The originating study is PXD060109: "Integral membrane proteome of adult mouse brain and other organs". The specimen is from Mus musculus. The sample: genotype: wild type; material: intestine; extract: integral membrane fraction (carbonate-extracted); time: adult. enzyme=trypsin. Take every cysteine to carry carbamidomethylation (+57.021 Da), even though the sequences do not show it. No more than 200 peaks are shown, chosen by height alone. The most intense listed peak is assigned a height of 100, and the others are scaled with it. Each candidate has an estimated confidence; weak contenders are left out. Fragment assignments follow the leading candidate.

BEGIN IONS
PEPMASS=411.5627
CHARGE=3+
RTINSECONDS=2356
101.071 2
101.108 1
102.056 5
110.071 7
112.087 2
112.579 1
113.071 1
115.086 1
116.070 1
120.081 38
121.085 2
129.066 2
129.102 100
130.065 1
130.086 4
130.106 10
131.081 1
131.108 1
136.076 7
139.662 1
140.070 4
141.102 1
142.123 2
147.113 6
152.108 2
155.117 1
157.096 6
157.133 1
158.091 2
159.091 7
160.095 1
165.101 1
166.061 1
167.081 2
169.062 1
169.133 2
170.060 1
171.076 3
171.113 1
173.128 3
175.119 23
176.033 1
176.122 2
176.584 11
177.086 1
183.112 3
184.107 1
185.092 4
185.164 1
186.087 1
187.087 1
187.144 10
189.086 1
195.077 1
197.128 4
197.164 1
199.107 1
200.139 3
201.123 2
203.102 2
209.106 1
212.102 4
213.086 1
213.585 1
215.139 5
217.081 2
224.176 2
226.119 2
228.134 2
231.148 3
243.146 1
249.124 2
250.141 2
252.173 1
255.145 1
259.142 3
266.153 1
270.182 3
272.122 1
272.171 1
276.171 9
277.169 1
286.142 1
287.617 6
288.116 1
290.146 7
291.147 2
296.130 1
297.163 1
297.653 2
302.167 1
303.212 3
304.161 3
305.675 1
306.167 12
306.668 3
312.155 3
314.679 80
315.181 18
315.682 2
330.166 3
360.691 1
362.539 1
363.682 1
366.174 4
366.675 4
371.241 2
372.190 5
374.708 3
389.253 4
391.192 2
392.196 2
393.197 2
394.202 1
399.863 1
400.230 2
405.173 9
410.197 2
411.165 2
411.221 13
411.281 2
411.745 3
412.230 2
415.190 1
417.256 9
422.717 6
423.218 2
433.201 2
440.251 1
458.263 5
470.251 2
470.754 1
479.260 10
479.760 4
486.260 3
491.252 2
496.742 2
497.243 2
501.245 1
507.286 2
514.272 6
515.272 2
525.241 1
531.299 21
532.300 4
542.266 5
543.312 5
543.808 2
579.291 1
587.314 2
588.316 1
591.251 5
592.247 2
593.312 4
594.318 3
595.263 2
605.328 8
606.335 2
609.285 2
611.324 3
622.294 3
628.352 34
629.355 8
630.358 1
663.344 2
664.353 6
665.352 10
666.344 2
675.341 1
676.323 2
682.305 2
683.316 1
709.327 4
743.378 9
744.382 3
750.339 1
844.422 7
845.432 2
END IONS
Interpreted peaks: 175.119: y1+ +R, 303.212: y2+ +K, 152.108: y2++, 417.256: y3+ +N, 531.299: y4+ +N, 266.153: y4++, 628.352: y5+ +P, 314.679: y5++, 743.378: y6+ +D, 372.190: y6++, 844.422: y7+ +T, 422.717: y7++, 479.260: y8++ +L, 543.312: y9++ +K, 362.539: y9+++, 276.171: b2+ +FK, 389.253: b3+ +L, 605.328: b5+ +TD, 158.091: y1-NH3+, 400.230: y3-NH3+, 514.272: y4-NH3+, 611.324: y5-NH3+, 306.167: y5-NH3++, 363.682: y6-NH3++, 470.251: y8-H2O++, 259.142: b2-NH3+, 371.241: b3-H2O+, 587.314: b5-H2O+, 184.107: int. PN-CO, 185.092: int. DP-CO, 187.144: int. LT-CO, 189.086: int. TD-CO, 197.128: int. LT-H2O, 212.102: int. PN, 213.086: int. DP, 215.139: int. LT, 217.081: int. TD, 243.146: int. NK, 312.155: int. LTD-H2O, 330.166: int. LTD, 458.263: int. KLTD, 101.108: imm K, 112.087: imm R-NH3, 120.081: imm F, 121.085: imm F isotope, 176.122: y1+ isotope, 306.668: y5-NH3++ isotope, 315.181: y5++ isotope, 315.682: y5++ 2nd isotope, 423.218: y7++ isotope, 470.754: y8-H2O++ isotope, 479.760: y8++ isotope, 515.272: y4-NH3+ isotope, 532.300: y4+ isotope, 543.808: y9++ isotope, 588.316: b5-H2O+ isotope, 606.335: b5+ isotope, 629.355: y5+ isotope, 630.358: y5+ 2nd isotope, 744.382: y6+ isotope, 845.432: y7+ isotope
Proposed peptides: {"FKLTDPNNKR": "99%"}
Calculated mass: 1231.6673 Da | Mass error: -0.8 ppm | Bond coverage: 9 of 9 | Protein: Sucrase-isomaltase, intestinal (Sis, F8VQM5) | Position in protein: 150-159 | Organism: Mus musculus | Residues the ladder does not order: none